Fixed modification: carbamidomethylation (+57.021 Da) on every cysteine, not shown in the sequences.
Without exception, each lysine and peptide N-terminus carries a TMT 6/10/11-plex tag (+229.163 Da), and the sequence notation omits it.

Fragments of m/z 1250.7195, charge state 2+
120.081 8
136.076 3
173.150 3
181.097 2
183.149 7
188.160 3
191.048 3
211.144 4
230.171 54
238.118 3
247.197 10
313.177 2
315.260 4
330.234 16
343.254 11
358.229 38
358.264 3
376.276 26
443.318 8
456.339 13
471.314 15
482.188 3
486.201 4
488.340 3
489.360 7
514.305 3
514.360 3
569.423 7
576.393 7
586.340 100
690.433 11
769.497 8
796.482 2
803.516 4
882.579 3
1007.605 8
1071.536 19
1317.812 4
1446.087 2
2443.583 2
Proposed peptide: QLDPLCDIPLVGFINSLK
ID confidence: very strong
Chemical formula: C109[13C]8H192N24[15N]2O31S
Monoisotopic mass: 2499.4177 Da
Matched intensity: 78%
Source protein: U3 small nucleolar RNA-interacting protein 2 (Rrp9, Q91WM3)
Protein's organism: Mus musculus
Order not fixed by the main ion series: P4-L5, C6-D7, I8-V11, G12-F13
Peak annotations:
m/z 376.276: y1
m/z 489.360: y2
m/z 576.393: y3
m/z 690.433: y4
m/z 803.516: y5
m/z 1007.605: y7
m/z 358.229: b1
m/z 471.314: b2
m/z 586.340: b3
m/z 796.482: b5
m/z 1071.536: b7
m/z 358.264: y1-H2O
m/z 330.234: a1
m/z 443.318: a2
m/z 183.149: internal-PL-CO
m/z 211.144: internal-PL
m/z 486.201: internal-DPLC
m/z 514.305: internal-PLVGF
m/z 120.081: imm(F)
m/z 230.171: cleaved tag

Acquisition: Sample organism: Mus musculus. Conditions of this sample: strain: C57BL/6 background; material: tibialis anterior muscle; health: mixed: healthy and Duchenne muscular dystrophy models; multiplexed genotypes: wild type, mdx, mdx52 (3 mice each); fraction: IEF fraction 27. Peptides were generated by digestion with trypsin. Data were collected with HCD fragmentation on Q Exactive.